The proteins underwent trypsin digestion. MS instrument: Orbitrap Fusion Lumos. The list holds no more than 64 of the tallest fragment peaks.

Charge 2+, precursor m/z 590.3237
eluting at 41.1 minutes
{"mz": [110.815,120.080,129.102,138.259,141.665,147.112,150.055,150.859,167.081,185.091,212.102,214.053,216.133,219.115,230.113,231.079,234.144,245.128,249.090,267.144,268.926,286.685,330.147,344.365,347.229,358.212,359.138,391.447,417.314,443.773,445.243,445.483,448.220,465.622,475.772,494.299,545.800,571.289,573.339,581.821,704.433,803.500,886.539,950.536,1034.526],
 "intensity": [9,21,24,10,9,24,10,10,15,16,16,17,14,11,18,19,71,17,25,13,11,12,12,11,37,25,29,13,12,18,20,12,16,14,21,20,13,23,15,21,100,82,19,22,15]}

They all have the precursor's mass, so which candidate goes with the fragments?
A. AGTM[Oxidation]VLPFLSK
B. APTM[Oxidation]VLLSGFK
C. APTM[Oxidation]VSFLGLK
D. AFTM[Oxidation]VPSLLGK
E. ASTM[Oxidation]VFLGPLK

Option A. In terms of matched b and y ions, the counts are 9 for A, 1 for B, 1 for C, 2 for D and 1 for E.

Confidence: very high
Fragment matches:
120.080,imm(F)
129.102,y1-H2O
147.112,y1
212.102,b3-H2O
216.133,y2-H2O
230.113,b3
231.079,int(TM[Oxidation]-H2O)
234.144,y2
245.128,int(PF)
249.090,int(TM[Oxidation])
347.229,y3
358.212,int(LPF)
359.138,b4-H2O
443.773,y8-CH4SO 2+
445.243,int(PFLS)
475.772,y8 2+
494.299,y4
545.800,y10-H2O 2+
571.289,b6-H2O
573.339,y5-H2O
704.433,y6
803.500,y7
886.539,y8-CH4SO
950.536,y8